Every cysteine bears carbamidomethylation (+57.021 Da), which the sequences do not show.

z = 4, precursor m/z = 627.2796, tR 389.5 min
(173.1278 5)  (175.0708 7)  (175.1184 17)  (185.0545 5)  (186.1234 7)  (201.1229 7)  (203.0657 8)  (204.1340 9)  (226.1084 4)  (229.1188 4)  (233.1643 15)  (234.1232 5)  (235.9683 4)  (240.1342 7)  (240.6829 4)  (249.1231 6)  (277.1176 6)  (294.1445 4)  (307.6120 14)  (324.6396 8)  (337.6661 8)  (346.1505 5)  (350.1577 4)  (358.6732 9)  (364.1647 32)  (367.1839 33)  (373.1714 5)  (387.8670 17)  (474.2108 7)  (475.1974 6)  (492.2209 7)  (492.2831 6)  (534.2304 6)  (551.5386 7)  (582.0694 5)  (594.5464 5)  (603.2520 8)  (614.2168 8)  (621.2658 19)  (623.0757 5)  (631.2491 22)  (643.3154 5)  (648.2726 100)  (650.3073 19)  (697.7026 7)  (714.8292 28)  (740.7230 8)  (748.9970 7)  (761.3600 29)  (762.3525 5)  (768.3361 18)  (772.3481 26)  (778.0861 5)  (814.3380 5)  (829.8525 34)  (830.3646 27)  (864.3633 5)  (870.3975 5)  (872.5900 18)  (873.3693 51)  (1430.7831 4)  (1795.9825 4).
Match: NFRDDISDDEFRDLFEQCGK (99%)
PTMs: only the fixed ones
Elemental formula: C106H156N30O39S
Precursor mass error: +1.0 ppm
Share of listed intensity explained: 68%
Backbone bonds with an ion: 12 of 19
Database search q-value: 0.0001
Protein: Polyadenylate-binding protein (TRIADDRAFT_27786, B3S125)
Order taken from the database: N1-F2, R3-D5, F11-L14, G19-K20
Matched peaks: 648.2726 b5; 873.3693 y14(2+); 829.8525 y13(2+); 364.1647 y3; 761.3600 b6; 714.8292 y11(2+); 830.3646 b7-18; 772.3481 y12(2+); 631.2491 b5-17; 621.2658 y5; 650.3073 y10(2+); 768.3361 y6; 204.1340 y2; 324.6396 b5(2+); 203.0657 int. SD; 603.2520 y5-18; 748.9970 y18(3+); 201.1229 int. IS; 474.2108 y4-18; 175.0708 int. SD-28; 186.1234 y2-18; 492.2209 y4; 534.2304 int. FRDD; 277.1176 int. EF; 475.1974 y4-17; 249.1231 int. EF-28; 185.0545 int. SD-18; 234.1232 a2; 173.1278 int. IS-28; 864.3633 y14-18(2+); 229.1188 int. DI

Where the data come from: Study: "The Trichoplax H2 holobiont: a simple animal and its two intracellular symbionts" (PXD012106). Biological source: Trichoplax sp. H2. The sample: material: whole animals. Proteins were proteolysed with trypsin. Precursors were fragmented using HCD; instrument: Q Exactive.